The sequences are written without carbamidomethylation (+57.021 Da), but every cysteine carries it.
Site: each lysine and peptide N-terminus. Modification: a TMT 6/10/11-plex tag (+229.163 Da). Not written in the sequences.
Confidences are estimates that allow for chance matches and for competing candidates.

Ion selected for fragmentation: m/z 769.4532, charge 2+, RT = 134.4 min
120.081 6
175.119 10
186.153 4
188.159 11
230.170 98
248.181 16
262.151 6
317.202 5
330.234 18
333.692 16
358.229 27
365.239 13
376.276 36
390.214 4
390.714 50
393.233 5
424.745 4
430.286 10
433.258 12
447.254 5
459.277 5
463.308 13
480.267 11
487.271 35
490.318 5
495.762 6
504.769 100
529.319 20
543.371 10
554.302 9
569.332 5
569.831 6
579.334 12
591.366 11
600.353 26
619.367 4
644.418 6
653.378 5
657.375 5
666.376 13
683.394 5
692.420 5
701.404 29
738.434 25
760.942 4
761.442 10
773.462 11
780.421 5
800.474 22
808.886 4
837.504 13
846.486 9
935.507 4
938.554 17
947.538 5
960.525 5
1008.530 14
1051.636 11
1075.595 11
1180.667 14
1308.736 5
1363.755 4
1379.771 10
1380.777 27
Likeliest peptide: QELTVFQSK
Conf.: confident
Modifications: only the fixed ones
Intensity explained: 46%
Bond coverage: 8 of 8
Species: Homo sapiens
Observed mass: 1536.892 Da
Order not fixed by the main ion series: none
Identified fragments:
  230.170 cleaved tag
  376.276 y1
  487.271 b2
  701.404 b4
  358.229 b1
  600.353 b3
  738.434 y4
  800.474 b5
  330.234 a1
  938.554 y6
  1180.667 y8
  463.308 y2
  837.504 y5
  1051.636 y7
  591.366 y3
  1075.595 b7
  120.081 F immonium
  459.277 a2
  947.538 b6
  683.394 b4-H2O
  760.942 precursor-NH3++

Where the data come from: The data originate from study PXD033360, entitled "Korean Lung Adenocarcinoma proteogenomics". Sample species: Homo sapiens. The sample: material: lung tissue; clinical group: never-smoker lung adenocarcinoma without EGFR or ALK alteration; extract: tryptic peptides, high-pH reversed-phase fraction, global proteome; fraction: 5. The digest was prepared with trypsin. Note that the data were acquired on Q Exactive with HCD fragmentation.